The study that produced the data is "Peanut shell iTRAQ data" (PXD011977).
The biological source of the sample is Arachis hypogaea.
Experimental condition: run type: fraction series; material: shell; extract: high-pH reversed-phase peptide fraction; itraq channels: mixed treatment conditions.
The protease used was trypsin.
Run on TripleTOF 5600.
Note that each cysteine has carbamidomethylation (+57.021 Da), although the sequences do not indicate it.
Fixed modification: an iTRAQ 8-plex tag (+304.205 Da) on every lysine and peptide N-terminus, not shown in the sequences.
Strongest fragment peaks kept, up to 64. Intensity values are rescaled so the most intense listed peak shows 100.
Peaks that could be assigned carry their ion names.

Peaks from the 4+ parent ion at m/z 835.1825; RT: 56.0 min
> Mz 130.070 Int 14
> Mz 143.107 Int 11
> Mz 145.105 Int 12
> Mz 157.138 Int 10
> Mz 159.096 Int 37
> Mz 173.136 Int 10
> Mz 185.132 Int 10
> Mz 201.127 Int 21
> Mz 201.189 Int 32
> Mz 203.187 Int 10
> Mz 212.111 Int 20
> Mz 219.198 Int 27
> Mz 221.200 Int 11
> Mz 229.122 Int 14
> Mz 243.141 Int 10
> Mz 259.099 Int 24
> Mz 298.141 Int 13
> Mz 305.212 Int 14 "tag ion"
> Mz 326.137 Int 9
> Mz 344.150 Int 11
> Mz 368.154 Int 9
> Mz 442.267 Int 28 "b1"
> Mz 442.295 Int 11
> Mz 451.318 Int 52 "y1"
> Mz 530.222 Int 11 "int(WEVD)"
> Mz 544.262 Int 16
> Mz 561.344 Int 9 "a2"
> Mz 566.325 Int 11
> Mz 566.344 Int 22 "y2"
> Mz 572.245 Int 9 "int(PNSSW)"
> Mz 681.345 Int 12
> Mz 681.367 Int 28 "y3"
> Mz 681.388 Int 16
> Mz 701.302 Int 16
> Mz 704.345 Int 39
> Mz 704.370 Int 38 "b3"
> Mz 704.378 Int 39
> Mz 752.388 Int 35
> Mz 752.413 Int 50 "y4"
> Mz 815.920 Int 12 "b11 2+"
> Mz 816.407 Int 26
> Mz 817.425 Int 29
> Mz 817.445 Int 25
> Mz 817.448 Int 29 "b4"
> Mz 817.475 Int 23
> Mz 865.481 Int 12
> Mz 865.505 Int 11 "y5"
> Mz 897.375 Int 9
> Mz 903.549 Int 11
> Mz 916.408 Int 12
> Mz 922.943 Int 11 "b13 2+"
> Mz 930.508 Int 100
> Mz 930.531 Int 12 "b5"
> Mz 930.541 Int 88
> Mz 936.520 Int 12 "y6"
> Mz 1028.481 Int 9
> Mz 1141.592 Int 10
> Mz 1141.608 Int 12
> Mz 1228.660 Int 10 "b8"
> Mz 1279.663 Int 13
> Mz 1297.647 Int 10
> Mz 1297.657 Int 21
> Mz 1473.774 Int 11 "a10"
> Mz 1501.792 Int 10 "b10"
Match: HFDLLPNSSWEVDIDSLEALADDK, 0.99
Modifications: only the fixed ones
Monoisotopic mass: 3336.6975 Da
Error: +1.0 ppm
Explained intensity: 29%
Cleavages seen: 14 of 23
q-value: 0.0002
Neutral mass: 3336.701 Da